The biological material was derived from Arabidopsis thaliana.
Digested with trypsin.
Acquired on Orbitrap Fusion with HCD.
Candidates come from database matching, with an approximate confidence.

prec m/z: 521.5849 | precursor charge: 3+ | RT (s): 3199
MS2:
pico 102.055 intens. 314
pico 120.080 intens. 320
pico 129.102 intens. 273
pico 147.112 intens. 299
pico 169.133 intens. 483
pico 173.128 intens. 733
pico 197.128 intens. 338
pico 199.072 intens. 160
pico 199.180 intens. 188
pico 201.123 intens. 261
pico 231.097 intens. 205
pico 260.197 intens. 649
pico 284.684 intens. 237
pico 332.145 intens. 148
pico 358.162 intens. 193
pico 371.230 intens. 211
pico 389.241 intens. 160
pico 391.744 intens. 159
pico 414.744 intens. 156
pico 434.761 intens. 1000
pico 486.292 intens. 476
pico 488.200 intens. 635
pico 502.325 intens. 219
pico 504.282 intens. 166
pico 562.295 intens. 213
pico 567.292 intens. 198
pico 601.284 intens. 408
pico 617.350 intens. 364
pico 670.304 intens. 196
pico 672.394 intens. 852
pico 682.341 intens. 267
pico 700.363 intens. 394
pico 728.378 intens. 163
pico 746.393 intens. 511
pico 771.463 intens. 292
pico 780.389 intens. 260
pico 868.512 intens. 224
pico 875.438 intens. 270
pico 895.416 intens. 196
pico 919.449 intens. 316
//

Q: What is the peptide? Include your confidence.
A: KDEDLSEEDLELK, almost certain

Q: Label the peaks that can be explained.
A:
y2	260.197
b4	488.200
y6	746.393
b5	601.284
y5	617.350
imm(E)	102.055
y1	147.112
y1-H2O	129.102
y7	875.438
y4	502.325
y3-H2O	371.230
b6-H2O	670.304
int(EDL)	358.162
y6-H2O	728.378
y3	389.241